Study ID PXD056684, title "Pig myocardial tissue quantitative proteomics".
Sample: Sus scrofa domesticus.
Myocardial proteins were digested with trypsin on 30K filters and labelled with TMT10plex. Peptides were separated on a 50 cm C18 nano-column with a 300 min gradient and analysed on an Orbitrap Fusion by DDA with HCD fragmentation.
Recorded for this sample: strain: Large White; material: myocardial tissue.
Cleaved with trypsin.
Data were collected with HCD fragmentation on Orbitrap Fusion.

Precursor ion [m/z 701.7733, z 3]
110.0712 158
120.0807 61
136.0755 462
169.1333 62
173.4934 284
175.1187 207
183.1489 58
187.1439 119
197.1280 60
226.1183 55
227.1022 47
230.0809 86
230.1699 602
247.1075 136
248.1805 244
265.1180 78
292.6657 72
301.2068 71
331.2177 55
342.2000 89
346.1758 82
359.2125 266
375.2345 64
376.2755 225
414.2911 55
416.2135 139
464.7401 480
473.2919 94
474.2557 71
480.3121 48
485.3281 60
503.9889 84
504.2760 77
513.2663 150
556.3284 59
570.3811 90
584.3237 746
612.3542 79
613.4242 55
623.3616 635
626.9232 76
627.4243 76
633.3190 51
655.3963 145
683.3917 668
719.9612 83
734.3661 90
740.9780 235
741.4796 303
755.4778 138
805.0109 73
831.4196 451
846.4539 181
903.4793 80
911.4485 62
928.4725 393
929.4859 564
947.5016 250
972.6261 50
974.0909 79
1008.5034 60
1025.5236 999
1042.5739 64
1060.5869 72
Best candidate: [+229.1629]-AIK[+229.1629]PTLGLIDPLHTR
Estimated confidence: 0.90
Other contenders: -
Modified residues: a TMT 6/10/11-plex tag on the N-terminus and a TMT 6/10/11-plex tag on K3; Calculated mass: 2102.2981 Da; Precursor error: -0.0 ppm; Bond coverage: 7 of 14; Neutral mass: 2102.298 Da
Fragment ions: 110.0712 is immonium H; 175.1187 is y1; 230.1699 is intact tag; 301.2068 is b1; 414.2911 is b2; 485.3281 is b5^2+; 570.3811 is b7^2+; 623.3616 is y5; 626.9232 is b8^2+; 627.4243 is b8^2+ M+1; 740.9780 is b10^2+; 741.4796 is b10^2+ M+1